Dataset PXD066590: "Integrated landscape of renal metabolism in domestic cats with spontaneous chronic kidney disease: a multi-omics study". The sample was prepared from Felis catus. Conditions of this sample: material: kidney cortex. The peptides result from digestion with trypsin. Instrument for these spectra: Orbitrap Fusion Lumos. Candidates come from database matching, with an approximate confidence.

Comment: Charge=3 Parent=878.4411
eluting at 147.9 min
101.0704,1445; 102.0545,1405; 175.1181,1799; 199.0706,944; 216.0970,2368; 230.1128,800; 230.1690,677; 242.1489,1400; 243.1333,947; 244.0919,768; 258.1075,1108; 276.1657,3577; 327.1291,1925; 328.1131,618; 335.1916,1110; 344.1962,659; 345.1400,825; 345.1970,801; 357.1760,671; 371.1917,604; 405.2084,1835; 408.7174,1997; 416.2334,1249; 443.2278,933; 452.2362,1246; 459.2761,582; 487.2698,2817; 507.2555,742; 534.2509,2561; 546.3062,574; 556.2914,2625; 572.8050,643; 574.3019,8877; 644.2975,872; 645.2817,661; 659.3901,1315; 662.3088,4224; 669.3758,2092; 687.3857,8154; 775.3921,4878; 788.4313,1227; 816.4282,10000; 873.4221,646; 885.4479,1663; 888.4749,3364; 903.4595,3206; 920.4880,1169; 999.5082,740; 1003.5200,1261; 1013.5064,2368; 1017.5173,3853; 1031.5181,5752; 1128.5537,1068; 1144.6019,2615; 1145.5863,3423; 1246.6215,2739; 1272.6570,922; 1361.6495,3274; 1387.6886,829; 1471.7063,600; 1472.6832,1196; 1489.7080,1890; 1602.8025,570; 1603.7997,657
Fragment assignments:
y1 +R	175.12
y2 +T	276.17
y3 +E	405.21
y4 +E	534.25
y5 +Q	662.31
y6 +L	775.39
y7 +L	888.47
y8 +E	1017.52
y9 +Q	1145.59
y10 +T	1246.62
y11 +D	1361.65
y12 +Q	1489.71
y13 +L	1602.80
b1 +[+229.1629]-D	345.20
b2 +A	416.23
b3 +A	487.27
b4 +S	574.30
b5 +L	687.39
b6 +E	816.43
b7 +S	903.46
b8 +Q	1031.52
b9 +L	1144.60
b10 +Q	1272.66
b11 +D	1387.69
y5-H2O	644.30
y5-NH3	645.28
y8-H2O	999.51
y9-NH3	1128.55
y12-NH3	1472.68
b4-H2O	556.29
b5-H2O	669.38
b7-H2O	885.45
b8-H2O	1013.51
b12-NH3	1471.71
a3	459.28
a4	546.31
a5	659.39
a6	788.43
a8	1003.52
internal SQ	216.10
internal TQ	230.11
internal QL	242.15
internal LE	243.13
internal QD	244.09
internal QE	258.11
internal ESQ-H2O	327.13
internal ESQ	345.14
internal LQD	357.18
internal QEL	371.19
Q immonium	101.07
E immonium	102.05
intact tag	230.17
y13 M+1	1603.80
Proposed sequence: [+229.1629]-DAASLESQLQDTQELLQEETR
Certainty: almost certain
Elemental formula: C106[13C]4H182N29[15N]O44; Error: -0.6 ppm; Matched intensity: 92%; Source protein: Myosin heavy chain 10 (MYH10, A0ABI7Z1Y0); Position in protein: 1330-1350; Organism: Felis catus; Order not shown by the fragments: none